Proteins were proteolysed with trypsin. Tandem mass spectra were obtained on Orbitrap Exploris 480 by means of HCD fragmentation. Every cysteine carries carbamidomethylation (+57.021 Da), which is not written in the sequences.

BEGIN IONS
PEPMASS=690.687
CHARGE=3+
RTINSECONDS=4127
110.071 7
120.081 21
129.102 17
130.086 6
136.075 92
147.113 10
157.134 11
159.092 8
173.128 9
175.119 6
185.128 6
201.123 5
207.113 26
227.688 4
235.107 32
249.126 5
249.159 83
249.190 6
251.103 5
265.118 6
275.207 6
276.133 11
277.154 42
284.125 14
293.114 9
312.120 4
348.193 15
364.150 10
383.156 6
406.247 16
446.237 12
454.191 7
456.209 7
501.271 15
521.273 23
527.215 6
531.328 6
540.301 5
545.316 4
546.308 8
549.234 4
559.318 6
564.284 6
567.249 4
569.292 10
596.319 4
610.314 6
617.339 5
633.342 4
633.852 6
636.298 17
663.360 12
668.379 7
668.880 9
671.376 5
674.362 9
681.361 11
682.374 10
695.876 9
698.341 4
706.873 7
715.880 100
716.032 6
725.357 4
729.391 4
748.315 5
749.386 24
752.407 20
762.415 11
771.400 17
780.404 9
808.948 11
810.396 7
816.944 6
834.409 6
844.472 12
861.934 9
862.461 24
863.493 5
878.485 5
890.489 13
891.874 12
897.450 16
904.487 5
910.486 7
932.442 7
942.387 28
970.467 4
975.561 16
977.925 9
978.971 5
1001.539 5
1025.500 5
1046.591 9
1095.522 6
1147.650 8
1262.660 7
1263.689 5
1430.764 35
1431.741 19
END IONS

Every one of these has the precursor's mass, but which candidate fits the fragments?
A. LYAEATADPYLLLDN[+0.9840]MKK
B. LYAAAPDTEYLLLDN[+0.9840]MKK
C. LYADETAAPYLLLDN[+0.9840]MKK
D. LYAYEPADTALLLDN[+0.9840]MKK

D = LYAYEPADTALLLDN[+0.9840]MKK. b and y ions that find a matching peak: 14 for A, 14 for B, 14 for C and 19 for D.

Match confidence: almost certain
Fragment ions: y1 (147.113), y2 (275.207), y3 (406.247), y4 (521.273), y5 (636.298), y6 (749.386), y7 (862.461), y8 (975.561), y9 (1046.591), y10 (1147.650), y11 (1262.660), y13 (1430.764), y13++ (715.880), y14++ (780.404), y15++ (861.934), y16++ (897.450), y17++ (978.971), b2 (277.154), b3 (348.193), y1-H2O (129.102), y1-NH3 (130.086), y13-H2O++ (706.873), y14-H2O++ (771.400), y17-NH3++ (970.467), a2 (249.159), internal-AL-CO (157.134), internal-AL (185.128), internal-YA-CO (207.113), internal-YA (235.107), internal-YE-CO (265.118), internal-PAD (284.125), internal-YE (293.114), internal-AYE (364.150), internal-PADTA (456.209), internal-YAYE (527.215), internal-PADTAL (569.292), immonium Y (136.075)